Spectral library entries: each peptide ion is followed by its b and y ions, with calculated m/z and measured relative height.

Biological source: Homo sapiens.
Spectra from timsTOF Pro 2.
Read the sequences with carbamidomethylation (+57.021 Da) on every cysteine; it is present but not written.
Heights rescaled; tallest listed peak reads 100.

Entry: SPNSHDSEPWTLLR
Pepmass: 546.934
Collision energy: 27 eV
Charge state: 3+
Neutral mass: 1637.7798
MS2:
[393.2371, 36](y6^2+) [401.2871, 32](y3) [502.3347, 100](y4) [627.3173, 84](y10^2+) [638.2529, 56](b6)
[688.4141, 78](y5) [725.2849, 57](b7) [776.3812, 57](y13^2+) [785.4669, 41](y6) [854.3275, 47](b8)
[951.3802, 15](b9) [1116.5684, 59](y9) [1137.4596, 37](b10)

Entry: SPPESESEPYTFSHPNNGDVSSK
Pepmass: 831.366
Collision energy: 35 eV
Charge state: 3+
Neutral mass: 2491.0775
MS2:
[825.3813, 56](y15^2+) [917.4323, 27](y9) [1105.9773, 40](y20^2+) [1141.5232, 40](y11) [1154.5037, 100](y21^2+)
[1204.5005, 26](b11)

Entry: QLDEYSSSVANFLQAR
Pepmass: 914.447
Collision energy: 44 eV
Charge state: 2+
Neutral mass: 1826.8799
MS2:
[357.1768, 39](b3) [374.2146, 26](y3) [486.2195, 48](b4) [487.2987, 71](y4) [634.3671, 34](y5)
[649.2828, 58](b5) [736.3148, 29](b6) [748.4100, 50](y6) [819.4471, 100](y7) [823.3469, 24](b7)
[918.5156, 43](y8) [1005.5476, 52](y9) [1080.4844, 39](b10) [1092.5796, 31](y10) [1179.6117, 91](y11)
[1341.5957, 32](b12) [1342.6750, 28](y12)

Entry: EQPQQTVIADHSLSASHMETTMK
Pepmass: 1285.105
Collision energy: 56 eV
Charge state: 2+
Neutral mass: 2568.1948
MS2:
[480.2487, 100](y4) [483.2198, 55](b4) [712.3260, 28](b6) [740.3317, 38](y6) [811.3945, 14](b7)
[924.4785, 44](b8) [1459.6669, 14](y13) [1574.6937, 28](y14)

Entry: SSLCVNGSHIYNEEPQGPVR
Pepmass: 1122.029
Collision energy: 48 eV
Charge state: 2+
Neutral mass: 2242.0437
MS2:
[653.3729, 92](y6) [782.4155, 100](y7) [805.3509, 64](b8) [911.4581, 76](y8) [1025.5011, 54](y9)
[1188.5643, 68](y10) [1438.7074, 11](y12)

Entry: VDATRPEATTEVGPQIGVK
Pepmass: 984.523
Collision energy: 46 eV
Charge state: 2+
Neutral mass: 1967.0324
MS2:
[303.2027, 33](y3) [387.1874, 50](b4) [416.2867, 37](y4) [543.2885, 58](b5) [641.3981, 73](y6)
[698.4196, 46](y7) [769.3839, 41](b7) [797.4880, 100](y8) [941.4687, 79](b9) [1042.5164, 54](b10)
[1128.6260, 41](y11) [1171.5590, 50](b11) [1270.6273, 28](b12) [1328.7056, 43](y13) [1425.7584, 63](y14)
[1552.7601, 23](b15)

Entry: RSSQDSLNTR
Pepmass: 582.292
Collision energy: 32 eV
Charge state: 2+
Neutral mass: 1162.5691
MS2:
[390.2096, 58](y3) [459.2310, 100](b4) [574.2579, 97](b5) [590.3256, 63](y5) [661.2900, 46](b6)
[705.3526, 84](y6) [774.3741, 24](b7) [920.4432, 58](y8) [989.4647, 49](b9)

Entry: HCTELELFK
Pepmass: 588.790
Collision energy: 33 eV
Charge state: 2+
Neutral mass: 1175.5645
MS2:
[294.1812, 37](y2) [399.1445, 20](b3) [407.2653, 48](y3) [528.1871, 30](b4) [536.3079, 52](y4)
[641.2712, 31](b5) [649.3920, 44](y5) [770.3138, 16](b6) [778.4345, 32](y6) [879.4822, 37](y7)
[883.3978, 100](b7) [1030.4662, 61](b8) [1039.5128, 34](y8)